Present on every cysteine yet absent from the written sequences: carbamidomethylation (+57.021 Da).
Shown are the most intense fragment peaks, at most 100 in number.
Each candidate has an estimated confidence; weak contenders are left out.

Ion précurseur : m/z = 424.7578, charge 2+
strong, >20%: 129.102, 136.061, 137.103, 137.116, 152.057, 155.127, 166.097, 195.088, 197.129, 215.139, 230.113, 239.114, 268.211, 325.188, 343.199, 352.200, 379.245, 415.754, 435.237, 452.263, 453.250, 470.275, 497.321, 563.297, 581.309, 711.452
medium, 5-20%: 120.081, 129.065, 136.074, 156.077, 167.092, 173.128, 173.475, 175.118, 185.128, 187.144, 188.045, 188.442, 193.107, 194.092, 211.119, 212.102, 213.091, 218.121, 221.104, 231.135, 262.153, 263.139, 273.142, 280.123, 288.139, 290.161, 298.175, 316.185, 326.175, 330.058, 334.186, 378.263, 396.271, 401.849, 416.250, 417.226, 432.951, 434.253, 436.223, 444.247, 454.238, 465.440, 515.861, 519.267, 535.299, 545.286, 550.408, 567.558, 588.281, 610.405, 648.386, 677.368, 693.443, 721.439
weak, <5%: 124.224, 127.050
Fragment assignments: 155.13: y1+, 268.21: y2+, 396.27: y3+, 497.32: y4+, 610.41: y5+, 711.45: y6+, 239.11: b2+, 352.20: b3+, 453.25: b4+, 581.31: b5+, 137.12: y1-H2O+, 378.26: y3-H2O+, 379.25: y3-NH3+, 693.44: y6-H2O+, 221.10: b2-H2O+, 334.19: b3-H2O+, 435.24: b4-H2O+, 218.12: b4-H2O++, 563.30: b5-H2O+, 677.37: b6-NH3+, 211.12: a2+, 415.75: precursor-H2O++, 416.25: precursor-NH3++, 187.14: int. TL-CO, 197.13: int. TL-H2O, 212.10: int. TQ-H2O, 215.14: int. TL, 230.11: int. TQ, 298.18: int. TLT-H2O, 316.19: int. TLT, 325.19: int. LTQ-H2O, 343.20: int. LTQ, 444.25: int. TLTQ
Interpretation: HTLTQIK(+8)
P(correct): 0.99
Modifications: a heavy SILAC label on K7
Formula: C31[13C]6H65N9[15N]2O11
Monoisotopic mass: 847.5007 Da
Protein match: T-complex protein 1 subunit zeta (CCT6A, P40227)
Protein positions: 382-388
Taxon: Homo sapiens
Measured neutral mass: 847.501 Da

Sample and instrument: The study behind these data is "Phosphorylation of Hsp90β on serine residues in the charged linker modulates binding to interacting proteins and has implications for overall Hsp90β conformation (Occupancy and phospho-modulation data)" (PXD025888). The sample material stems from Homo sapiens. Data were collected on Orbitrap Fusion.